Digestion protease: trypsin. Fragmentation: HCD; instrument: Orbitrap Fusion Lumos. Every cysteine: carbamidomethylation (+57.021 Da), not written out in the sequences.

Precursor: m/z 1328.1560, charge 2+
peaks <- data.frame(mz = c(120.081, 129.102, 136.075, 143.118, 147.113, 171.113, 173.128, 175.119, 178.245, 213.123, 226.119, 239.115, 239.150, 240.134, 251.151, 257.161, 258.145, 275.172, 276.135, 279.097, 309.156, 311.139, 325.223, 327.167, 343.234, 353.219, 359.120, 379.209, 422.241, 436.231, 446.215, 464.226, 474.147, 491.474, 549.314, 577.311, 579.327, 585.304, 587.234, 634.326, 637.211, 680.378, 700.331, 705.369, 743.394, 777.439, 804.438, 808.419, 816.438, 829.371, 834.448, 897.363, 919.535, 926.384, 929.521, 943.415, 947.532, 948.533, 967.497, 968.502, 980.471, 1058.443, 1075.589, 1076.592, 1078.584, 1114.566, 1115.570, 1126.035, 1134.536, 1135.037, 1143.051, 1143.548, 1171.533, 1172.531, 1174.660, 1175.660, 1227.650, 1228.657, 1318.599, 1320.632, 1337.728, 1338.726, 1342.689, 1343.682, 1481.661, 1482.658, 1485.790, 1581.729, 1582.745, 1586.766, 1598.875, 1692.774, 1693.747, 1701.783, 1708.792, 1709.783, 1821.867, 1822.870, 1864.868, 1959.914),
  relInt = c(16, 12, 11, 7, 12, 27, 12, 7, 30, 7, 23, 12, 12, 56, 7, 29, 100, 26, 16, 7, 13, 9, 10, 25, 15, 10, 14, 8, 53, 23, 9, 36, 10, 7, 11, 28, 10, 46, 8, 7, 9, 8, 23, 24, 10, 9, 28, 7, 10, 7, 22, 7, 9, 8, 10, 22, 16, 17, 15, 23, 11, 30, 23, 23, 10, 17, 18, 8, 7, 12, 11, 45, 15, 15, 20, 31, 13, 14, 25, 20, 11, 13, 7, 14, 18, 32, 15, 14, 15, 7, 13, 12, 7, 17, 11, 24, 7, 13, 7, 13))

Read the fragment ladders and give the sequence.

The precursor at m/z 1328.1560 with charge 2+ has a neutral mass of 2654.297 Da.

Here is the y series, read from the C-terminus and starting from water plus a proton (19.018):
y1 147.113: +128.095 = K
y2 275.172: +128.059 = Q
y3 422.241: +147.069 = F
y4 585.304: +163.063 = Y
y5 700.331: +115.027 = D
y6 829.371: +129.040 = E
y7 943.415: +114.044 = N
y8 1058.443: +115.028 = D
y9 1171.533: +113.090 = L/I
y10 1318.599: +147.066 = F
y11 1481.661: +163.062 = Y
y13 1708.792: +227.131 = a gap that fits A + R, or L/I + N, or Q + V (order open)
y14 1821.867: +113.075 = L/I
Remainder from the last y ion to MH+: 833.44 = unidentified residues

From the N-terminus, the b series, with one proton (1.007) as its origin:
b2 171.113: +170.106 = a gap that fits A + V, or G + L/I (order open)
b3 258.145: +87.032 = S
b? 834.448: +576.303 = unidentified residues
b? 947.532: +113.084 = L/I
b? 1075.589: +128.057 = Q
b? 1174.660: +99.071 = V
b? 1337.728: +163.068 = Y

These steps get as far as [gap 170.106]S[gap 576.303]LQVYFLDNEDYFQK, leaving the gaps open. Each L may be isoleucine.

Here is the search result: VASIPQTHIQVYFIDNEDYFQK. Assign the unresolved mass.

- VA: calculated 170.106, observed 170.106
- IPQTH: calculated 576.302, observed 576.303
Peptide mass: 2654.302 Da (calculated).

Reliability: very strong, 99%
Identified fragments: 120.081 [Imm-F], 129.102 [y1-H2O], 136.075 [Imm-Y], 143.118 [a2], 147.113 [y1], 171.113 [b2], 240.134 [b3-H2O], 257.161 [y2-H2O], 258.145 [b3], 275.172 [y2], 309.156 [PQT-H2O internal], 327.167 [PQT internal], 353.219 [b4-H2O], 359.120 [DNE internal], 379.209 [HIQ internal], 422.241 [y3], 464.226 [PQTH internal], 474.147 [DNED internal], 577.311 [PQTHI internal], 585.304 [y4], 700.331 [y5], 705.369 [PQTHIQ internal], 816.438 [b8-H2O], 829.371 [y6], 834.448 [b8], 919.535 [a9], 926.384 [y7-NH3], 929.521 [b9-H2O], 943.415 [y7], 947.532 [b9], 948.533 [b9 iso1], 1058.443 [y8], 1075.589 [b10], 1076.592 [b10 iso1], 1134.536 [y18-NH3²⁺], 1135.037 [y18-NH3²⁺ iso1], 1143.051 [y18²⁺], 1171.533 [y9], 1172.531 [y9 iso1], 1174.660 [b11], 1318.599 [y10], 1337.728 [b12], 1338.726 [b12 iso1], 1481.661 [y11], 1708.792 [y13], 1821.867 [y14], 1822.870 [y14 iso1]